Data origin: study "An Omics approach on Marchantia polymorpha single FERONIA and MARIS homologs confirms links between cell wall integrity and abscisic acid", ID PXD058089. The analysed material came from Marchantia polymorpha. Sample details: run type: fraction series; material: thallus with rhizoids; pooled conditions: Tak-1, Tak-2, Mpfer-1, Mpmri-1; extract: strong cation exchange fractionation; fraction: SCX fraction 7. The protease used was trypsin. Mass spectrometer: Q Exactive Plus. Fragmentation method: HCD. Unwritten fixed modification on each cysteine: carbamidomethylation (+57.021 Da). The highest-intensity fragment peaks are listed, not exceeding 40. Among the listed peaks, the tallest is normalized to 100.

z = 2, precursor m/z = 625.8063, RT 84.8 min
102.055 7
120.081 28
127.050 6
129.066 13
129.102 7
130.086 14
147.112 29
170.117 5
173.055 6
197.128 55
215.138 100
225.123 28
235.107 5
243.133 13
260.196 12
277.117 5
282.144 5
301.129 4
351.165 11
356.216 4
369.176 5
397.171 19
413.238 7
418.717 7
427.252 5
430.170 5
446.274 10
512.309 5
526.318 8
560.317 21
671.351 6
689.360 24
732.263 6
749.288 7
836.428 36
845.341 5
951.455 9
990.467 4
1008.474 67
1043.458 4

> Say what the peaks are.
147.112 -> y(1) +K, 260.196 -> y(2) +I, 446.274 -> y(3) +W, 560.317 -> y(4) +N, 689.360 -> y(5) +E, 836.428 -> y(6) +F, 418.717 -> y(6)^2, 951.455 -> y(7) +D, 1008.474 -> y(8) +G, 243.133 -> b(2) +EI, 129.102 -> y(1)-H2O, 130.086 -> y(1)-NH3, 671.351 -> y(5)-H2O, 990.467 -> y(8)-H2O, 225.123 -> b(2)-H2O, 282.144 -> b(3)-H2O, 397.171 -> b(4)-H2O, 102.055 -> a(1), 215.138 -> a(2), 173.055 -> int. GD, 277.117 -> int. FE, 301.129 -> int. NW, 430.170 -> int. ENW, 120.081 -> immonium F

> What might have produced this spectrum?
EIGDFENWIK - 0.99

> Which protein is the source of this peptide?
Biogenesis of lysosome-related organelles complex 1 subunit 1 (AXG93_2415s1080, A0A176VUQ8), residues 128 to 137.

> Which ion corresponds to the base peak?
The peak at m/z 215.138 belongs to a(2), i.e. the first 2 residues (EI), charge 1+, minus CO.

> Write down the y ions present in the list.
y1, y2, y3, y4, y5, y6, y7 and y8.